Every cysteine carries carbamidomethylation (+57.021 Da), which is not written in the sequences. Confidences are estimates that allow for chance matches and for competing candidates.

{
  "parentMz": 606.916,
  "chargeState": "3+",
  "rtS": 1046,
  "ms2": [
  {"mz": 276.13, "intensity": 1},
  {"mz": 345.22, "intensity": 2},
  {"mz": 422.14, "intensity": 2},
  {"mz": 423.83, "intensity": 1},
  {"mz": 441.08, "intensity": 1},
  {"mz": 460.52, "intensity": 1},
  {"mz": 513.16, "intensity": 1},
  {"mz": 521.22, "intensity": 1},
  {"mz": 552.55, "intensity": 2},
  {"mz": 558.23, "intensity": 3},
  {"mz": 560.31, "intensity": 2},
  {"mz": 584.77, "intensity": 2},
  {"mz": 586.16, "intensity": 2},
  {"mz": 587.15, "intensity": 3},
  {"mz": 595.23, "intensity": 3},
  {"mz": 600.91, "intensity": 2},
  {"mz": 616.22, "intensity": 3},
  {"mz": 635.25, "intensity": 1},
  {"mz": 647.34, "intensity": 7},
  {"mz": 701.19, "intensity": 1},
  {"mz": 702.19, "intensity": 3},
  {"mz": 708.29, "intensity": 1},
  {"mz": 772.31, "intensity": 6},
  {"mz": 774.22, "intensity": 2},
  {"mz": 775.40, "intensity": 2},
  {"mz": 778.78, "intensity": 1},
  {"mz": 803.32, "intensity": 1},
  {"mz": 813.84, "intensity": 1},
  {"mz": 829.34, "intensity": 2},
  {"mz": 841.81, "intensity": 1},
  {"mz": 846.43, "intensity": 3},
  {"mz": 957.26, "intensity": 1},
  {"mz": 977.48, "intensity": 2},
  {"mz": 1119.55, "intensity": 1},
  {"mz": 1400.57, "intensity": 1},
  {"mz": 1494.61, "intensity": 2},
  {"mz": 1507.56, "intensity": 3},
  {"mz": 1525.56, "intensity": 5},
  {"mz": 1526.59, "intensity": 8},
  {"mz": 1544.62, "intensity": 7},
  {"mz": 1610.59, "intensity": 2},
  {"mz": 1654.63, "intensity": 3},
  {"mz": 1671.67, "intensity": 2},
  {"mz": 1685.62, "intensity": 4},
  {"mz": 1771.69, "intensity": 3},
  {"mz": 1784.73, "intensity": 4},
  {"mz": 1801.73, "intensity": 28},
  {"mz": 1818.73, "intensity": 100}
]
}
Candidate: FQEQNAAMAQSGSAIGR with an iron(III) ion in place of three protons (+52.911 Da); the site is not settled (fairly high, 90%)
Protein: Mitochondrial import inner membrane translocase subunit (PDIGIT_LOCUS14052, A0A9W4XWH5)
Location: 64-80
Species: Periconia digitata
Precursor neutral mass: 1817.726 Da
Ions assigned:
| m/z | ion |
|---|---|
| 1818.73 | parent |
| 1526.59 | y15-NH3 |
| 647.34 | y7 |
| 772.31 | y15++ |
| 1654.63 | y16-NH3 |
| 846.43 | y9 |
| 1671.67 | y16 |
| 977.48 | y10 |
| 775.40 | y8 |
| 560.31 | y6 |
| 345.22 | y3 |
| 600.91 | parent-H2O+++ |
| 586.16 | b4 |
| 276.13 | b2 |
| 1119.55 | y12 |

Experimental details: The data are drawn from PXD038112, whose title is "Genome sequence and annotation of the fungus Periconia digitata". Origin (species): Periconia digitata. Proteomic data were generated to support genome annotation of the fungus Periconia digitata, grown in several liquid media. Mycelium proteins were extracted sequentially with different buffers and analysed by LC-MS/MS. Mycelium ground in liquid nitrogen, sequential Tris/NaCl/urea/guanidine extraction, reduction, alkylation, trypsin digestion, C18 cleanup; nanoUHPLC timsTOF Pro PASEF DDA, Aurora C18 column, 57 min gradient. Sample conditions: strain: Y3 (CNCM I-4278); material: mycelium. Proteolytic enzyme: trypsin. Spectra were acquired on timsTOF Pro.